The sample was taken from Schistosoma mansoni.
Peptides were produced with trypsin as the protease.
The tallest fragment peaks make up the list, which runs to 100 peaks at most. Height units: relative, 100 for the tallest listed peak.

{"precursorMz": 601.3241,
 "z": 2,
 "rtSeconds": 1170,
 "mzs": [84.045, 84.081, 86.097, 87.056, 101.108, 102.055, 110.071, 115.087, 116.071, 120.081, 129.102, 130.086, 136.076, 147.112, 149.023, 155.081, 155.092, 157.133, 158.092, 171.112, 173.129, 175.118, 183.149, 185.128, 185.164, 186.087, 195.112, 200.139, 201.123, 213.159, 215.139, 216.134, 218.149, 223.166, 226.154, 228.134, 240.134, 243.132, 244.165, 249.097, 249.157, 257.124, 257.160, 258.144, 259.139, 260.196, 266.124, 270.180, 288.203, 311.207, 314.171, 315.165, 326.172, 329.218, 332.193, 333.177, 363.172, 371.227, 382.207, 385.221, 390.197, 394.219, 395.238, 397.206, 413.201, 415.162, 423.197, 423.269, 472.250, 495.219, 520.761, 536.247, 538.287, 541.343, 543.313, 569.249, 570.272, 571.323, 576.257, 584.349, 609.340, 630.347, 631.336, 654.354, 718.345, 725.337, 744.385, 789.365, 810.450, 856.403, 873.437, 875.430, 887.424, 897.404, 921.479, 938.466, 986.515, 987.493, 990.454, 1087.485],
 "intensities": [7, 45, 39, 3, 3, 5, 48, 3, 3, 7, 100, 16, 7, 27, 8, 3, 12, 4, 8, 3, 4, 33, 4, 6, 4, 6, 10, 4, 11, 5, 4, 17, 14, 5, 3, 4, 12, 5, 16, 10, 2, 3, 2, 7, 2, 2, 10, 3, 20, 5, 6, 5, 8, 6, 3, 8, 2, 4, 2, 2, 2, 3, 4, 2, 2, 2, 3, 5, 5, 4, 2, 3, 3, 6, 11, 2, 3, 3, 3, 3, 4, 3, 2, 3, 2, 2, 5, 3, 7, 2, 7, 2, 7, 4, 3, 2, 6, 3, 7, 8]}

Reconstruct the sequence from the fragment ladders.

The precursor at m/z 601.3241 with charge 2+ has a neutral mass of 1200.634 Da.

Take water plus a proton (19.018) as the start and read the y series from the C-terminus:
y1 147.112: +128.094 = K
y2 218.149: +71.037 = A
y3 333.177: +115.028 = D
y5 543.313: +210.136 = a gap (could be L/I + P, in either order)
y6 630.347: +87.034 = S
y7 744.385: +114.038 = N
y8 873.437: +129.052 = E
y9 986.515: +113.078 = L/I
From the last y ion to the intact peptide (MH+): 215.13 = a gap (could be K + S, in either order)

b series read N-terminus first; origin at a proton (1.007):
b2 216.134: +215.127 = a gap (could be K + S, in either order)
b3 329.218: +113.084 = L/I

Together the steps give [gap 215.127]LENS[gap 210.136]DAK, with each open stretch written as its mass. L stands for leucine or isoleucine, which have the same mass.

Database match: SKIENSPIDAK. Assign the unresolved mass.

The gap of 215.127 is SK, calculated 215.127.
The gap of 210.136 is PI, calculated 210.137.
Peptide mass: 1200.635 Da (calculated).

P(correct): 0.99
Peaks accounted for:
84.045,immonium E-H2O
84.081,immonium K-NH3
86.097,immonium L/I
87.056,immonium N
101.108,immonium K
102.055,immonium E
129.102,y1-H2O
130.086,y1-NH3
147.112,y1
200.139,y2-H2O
201.123,y2-NH3
216.134,b2
218.149,y2
311.207,b3-H2O
315.165,y3-H2O
326.172,internal-PID
329.218,b3
333.177,y3
371.227,internal-KIE
397.206,internal-PIDA
413.201,internal-SPID
543.313,y5
630.347,y6
744.385,y7
856.403,y8-NH3
873.437,y8
986.515,y9